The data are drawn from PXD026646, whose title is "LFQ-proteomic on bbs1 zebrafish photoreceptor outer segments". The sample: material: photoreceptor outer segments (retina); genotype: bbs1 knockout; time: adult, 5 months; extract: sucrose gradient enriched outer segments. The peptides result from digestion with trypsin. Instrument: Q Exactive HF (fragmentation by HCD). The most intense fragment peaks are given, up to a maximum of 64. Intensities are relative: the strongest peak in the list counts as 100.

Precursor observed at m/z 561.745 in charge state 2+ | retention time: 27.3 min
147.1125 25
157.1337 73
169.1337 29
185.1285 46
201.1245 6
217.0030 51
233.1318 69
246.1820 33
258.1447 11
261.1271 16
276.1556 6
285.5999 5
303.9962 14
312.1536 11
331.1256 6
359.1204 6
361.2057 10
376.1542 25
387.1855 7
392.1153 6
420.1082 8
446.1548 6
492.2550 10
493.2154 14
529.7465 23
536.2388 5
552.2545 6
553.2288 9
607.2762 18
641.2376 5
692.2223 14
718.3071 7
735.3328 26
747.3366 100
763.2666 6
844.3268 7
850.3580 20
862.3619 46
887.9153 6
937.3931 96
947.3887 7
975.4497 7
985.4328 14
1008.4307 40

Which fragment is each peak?
147.1125 [y1], 276.1556 [y2], 536.2388 [y4], 747.3366 [y6], 862.3619 [y7], 975.4497 [y8], 261.1271 [b2], 376.1542 [b3], 258.1447 [y2-H2O], 387.1855 [y3-H2O], 312.1536 [b3-CH4SO], 233.1318 [a2], 529.7465 [prec-CH4SO 2+], 553.2288 [prec-NH3 2+]

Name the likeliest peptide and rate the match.
M(+15.99)IDPNMEEK
Confidence in the match: 99%
Runners-up: none found
Probably mixed in: LASDQDMDVK, charge 2, m/z 561.26; its peaks: 185.1285 [b2], 246.1820 [y2], 361.2057 [y3], 607.2762 [y5], 735.3328 [y6], 850.3580 [y7], 937.3931 [y8], 1008.4307 [y9]